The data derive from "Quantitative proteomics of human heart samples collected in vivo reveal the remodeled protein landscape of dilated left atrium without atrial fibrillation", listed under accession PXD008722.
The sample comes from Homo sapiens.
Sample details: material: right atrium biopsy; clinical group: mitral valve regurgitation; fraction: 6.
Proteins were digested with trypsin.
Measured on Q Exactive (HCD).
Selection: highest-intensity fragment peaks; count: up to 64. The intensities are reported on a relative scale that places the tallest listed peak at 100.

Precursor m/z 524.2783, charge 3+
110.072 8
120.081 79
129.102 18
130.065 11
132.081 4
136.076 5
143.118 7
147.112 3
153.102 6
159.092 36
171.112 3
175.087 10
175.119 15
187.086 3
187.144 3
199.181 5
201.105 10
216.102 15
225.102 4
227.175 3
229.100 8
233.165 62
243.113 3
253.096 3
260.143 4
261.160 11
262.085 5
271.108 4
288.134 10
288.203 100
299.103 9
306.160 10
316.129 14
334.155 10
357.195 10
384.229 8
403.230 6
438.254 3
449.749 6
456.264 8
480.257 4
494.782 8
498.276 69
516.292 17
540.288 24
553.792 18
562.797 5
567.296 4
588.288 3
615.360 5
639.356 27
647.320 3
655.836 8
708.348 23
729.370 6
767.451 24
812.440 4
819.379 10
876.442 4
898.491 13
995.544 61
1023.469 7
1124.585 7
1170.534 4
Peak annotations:
m/z 175.119: y1+ +R
m/z 288.203: y2+ +I
m/z 403.230: y3+ +D
m/z 540.288: y4+ +H
m/z 639.356: y5+ +V
m/z 767.451: y6+ +K
m/z 384.229: y6++
m/z 898.491: y7+ +M
m/z 449.749: y7++
m/z 995.544: y8+ +P
m/z 498.276: y8++
m/z 1124.585: y9+ +E
m/z 562.797: y9++
m/z 655.836: y10++ +W
m/z 729.370: y11++ +F
m/z 261.160: b2+ +LF
m/z 553.792: y9-H2O++
m/z 647.320: y10-NH3++
m/z 233.165: a2+
m/z 201.105: internal-PM-CO
m/z 229.100: internal-PM
m/z 260.143: internal-MK
m/z 288.134: internal-WE-CO
m/z 306.160: internal-FW-CO
m/z 316.129: internal-WE
m/z 334.155: internal-FW
m/z 357.195: internal-PMK
m/z 456.264: internal-PMKV
m/z 480.257: internal-KVHD
m/z 708.348: internal-PMKVHD
m/z 110.072: imm. H
m/z 120.081: imm. F
m/z 159.092: imm. W
Candidate: LFWEPMKVHDIR (firm, 99%)
Modified residues: none | Theoretical neutral mass: 1569.8126 Da | Error: +0.3 ppm | Matched intensity: 79% | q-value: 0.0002 | Precursor neutral mass: 1569.813 Da | Residues the ladder does not order: none